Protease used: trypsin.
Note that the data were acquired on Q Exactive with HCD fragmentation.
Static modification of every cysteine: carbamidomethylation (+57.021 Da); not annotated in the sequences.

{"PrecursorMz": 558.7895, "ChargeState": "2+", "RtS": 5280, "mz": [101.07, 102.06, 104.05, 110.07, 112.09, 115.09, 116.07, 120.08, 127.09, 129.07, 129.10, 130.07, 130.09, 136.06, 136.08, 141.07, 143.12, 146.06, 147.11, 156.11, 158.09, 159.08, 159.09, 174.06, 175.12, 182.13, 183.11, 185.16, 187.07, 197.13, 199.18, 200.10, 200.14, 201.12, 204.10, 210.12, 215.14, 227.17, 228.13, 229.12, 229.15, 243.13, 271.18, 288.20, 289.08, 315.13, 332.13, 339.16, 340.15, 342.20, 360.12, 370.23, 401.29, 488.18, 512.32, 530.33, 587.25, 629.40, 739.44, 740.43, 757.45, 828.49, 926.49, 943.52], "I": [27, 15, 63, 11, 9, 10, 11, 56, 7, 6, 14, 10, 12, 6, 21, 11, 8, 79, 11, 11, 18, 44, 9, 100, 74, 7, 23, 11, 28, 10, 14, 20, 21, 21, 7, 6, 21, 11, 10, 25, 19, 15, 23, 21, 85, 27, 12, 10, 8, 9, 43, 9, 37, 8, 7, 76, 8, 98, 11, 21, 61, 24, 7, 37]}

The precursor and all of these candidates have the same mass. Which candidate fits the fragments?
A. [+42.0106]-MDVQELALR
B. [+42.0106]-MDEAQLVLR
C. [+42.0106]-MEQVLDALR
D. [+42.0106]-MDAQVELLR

Choice D ([+42.0106]-MDAQVELLR).

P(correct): 0.99
Marked peaks:
* 101.07 = immonium Q
* 102.06 = immonium E
* 104.05 = immonium M
* 112.09 = immonium R-NH3
* 146.06 = a1
* 158.09 = y1-NH3
* 159.08 = int(DA-CO)
* 174.06 = b1
* 175.12 = y1
* 187.07 = int(DA)
* 199.18 = int(LL-CO)
* 200.10 = int(AQ)
* 200.14 = int(QV-CO)
* 201.12 = int(VE-CO)
* 215.14 = int(EL-CO)
* 227.17 = int(LL)
* 228.13 = int(QV)
* 229.12 = int(VE)
* 243.13 = int(EL)
* 271.18 = y2-NH3
* 288.20 = y2
* 289.08 = b2
* 315.13 = int(DAQ)
* 332.13 = a3
* 342.20 = int(VEL)
* 360.12 = b3
* 370.23 = y6-H2O^2+
* 401.29 = y3
* 488.18 = b4
* 512.32 = y4-H2O
* 530.33 = y4
* 587.25 = b5
* 629.40 = y5
* 739.44 = y6-H2O
* 740.43 = y6-NH3
* 757.45 = y6
* 828.49 = y7
* 926.49 = y8-NH3
* 943.52 = y8